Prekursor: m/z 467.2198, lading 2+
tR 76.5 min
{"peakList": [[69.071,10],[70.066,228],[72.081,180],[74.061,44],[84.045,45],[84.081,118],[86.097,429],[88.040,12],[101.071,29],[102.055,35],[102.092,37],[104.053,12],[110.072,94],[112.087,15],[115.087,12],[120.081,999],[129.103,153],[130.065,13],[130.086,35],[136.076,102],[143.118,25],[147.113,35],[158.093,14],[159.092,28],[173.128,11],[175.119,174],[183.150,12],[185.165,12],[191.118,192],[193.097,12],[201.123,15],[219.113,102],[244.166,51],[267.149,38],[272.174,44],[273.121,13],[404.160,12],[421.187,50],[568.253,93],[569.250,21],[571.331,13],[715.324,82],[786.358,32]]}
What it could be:
* FAFFMDR: 99%
Precursor error: +3.8 ppm
Matched intensity: 49%
Source protein: Tr-type G domain-containing protein (PANT1444_LOCUS10410, A0A7S0ELL7)
Protein's organism: Phaeocystis antarctica
Neutral mass: 932.425 Da
Order not shown by the fragments: M5-D6
Peaks accounted for:
| m/z | ion |
|---|---|
| 88.040 | imm D |
| 104.053 | imm M |
| 112.087 | imm R-17 |
| 120.081 | imm F |
| 158.093 | y1-17 |
| 175.119 | y1 |
| 191.118 | a2 |
| 219.113 | b2 |
| 273.121 | y2-17 |
| 404.160 | y3-17 |
| 421.187 | y3 |
| 568.253 | y4 |
| 715.324 | y5 |
| 786.358 | y6 |

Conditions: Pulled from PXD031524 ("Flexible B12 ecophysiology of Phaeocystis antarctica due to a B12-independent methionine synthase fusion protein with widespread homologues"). Source species: Phaeocystis antarctica. Proteolysis: trypsin. Instrument | Q Exactive.